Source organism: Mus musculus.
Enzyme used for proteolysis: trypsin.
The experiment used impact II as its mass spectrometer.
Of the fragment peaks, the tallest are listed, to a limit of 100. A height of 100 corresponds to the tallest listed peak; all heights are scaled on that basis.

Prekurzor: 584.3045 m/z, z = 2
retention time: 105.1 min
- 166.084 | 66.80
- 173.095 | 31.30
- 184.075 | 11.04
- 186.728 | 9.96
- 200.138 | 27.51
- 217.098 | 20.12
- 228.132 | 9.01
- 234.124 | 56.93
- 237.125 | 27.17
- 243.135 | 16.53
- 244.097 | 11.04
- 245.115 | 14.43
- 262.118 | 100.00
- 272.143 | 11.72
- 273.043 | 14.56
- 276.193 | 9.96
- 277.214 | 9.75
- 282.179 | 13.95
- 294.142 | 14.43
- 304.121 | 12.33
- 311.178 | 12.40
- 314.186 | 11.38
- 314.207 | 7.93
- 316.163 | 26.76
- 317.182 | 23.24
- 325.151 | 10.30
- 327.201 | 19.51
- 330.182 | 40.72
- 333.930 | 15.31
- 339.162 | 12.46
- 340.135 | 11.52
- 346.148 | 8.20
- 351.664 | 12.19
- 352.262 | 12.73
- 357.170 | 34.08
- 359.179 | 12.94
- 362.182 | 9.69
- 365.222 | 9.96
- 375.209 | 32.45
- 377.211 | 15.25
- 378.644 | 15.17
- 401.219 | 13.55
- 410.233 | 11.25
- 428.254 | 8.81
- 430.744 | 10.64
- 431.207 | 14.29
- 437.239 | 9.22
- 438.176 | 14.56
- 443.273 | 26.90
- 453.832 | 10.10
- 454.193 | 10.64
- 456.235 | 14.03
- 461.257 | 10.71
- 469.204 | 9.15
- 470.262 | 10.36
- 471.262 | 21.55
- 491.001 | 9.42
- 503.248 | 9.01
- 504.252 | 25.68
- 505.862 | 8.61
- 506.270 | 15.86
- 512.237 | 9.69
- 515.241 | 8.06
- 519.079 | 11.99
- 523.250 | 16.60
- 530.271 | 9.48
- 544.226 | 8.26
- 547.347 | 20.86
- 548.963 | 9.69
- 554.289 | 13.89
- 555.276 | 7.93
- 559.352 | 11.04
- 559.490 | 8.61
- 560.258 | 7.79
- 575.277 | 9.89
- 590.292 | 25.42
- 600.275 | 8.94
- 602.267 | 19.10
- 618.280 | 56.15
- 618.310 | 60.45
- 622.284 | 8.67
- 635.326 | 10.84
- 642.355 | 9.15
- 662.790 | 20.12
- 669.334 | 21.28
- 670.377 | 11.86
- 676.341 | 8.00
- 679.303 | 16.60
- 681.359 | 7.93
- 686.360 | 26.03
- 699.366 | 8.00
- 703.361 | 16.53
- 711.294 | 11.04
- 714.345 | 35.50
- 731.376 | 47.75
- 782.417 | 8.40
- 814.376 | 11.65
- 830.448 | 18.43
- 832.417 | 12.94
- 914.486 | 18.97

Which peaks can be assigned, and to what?
y1 166.084, y2 237.125, y4 437.239, b2 262.118, b3 375.209, b4 504.252, b5 618.280, b6 731.376, b7 830.448, b5-H2O 600.275, b6-NH3 714.345, a2 234.124, a5 590.292, internal LVT 314.207, internal NLVT 428.254, internal LENL 470.262

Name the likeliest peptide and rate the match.
NFLENLVTAF
ID confidence: 0.99

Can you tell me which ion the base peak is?
m/z 262.118 corresponds to b2, i.e. the first 2 residues (NF), charge 1+.